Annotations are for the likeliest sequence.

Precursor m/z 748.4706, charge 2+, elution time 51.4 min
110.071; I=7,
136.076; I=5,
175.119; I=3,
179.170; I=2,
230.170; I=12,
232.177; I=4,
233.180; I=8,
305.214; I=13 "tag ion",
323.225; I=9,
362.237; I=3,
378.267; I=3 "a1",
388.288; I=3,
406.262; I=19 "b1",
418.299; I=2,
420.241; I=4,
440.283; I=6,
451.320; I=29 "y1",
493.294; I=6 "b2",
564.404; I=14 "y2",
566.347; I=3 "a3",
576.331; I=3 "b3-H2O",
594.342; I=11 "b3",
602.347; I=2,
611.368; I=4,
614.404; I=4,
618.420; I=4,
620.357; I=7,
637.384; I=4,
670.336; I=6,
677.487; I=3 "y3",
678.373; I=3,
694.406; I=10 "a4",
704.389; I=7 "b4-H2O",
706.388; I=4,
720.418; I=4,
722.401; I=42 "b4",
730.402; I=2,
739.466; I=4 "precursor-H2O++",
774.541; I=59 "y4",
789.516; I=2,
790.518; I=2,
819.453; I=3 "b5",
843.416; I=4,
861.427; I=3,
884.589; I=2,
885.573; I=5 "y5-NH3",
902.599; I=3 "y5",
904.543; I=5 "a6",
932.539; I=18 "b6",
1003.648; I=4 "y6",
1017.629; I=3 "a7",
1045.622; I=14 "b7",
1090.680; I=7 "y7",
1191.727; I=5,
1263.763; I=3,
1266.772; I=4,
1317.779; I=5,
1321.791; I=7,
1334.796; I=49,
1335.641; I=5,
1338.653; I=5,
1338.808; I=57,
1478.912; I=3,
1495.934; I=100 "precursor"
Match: [+304.2071]-TSTQPLLK[+304.2071] - 99%
Theoretical neutral mass: 1494.9267 Da
Bonds covered: 7 of 7
Residues the ladder does not order: none

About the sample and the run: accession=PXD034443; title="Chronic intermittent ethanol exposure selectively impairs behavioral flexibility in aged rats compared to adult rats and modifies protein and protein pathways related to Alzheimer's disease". Organism: Rattus norvegicus. Experimental condition: material: hippocampus; time: aged (70 weeks old at start); tmt mix: ethanol gavage and water gavage rats; fraction: 11. Digestion protease: trypsin. The instrument was Q Exactive HF.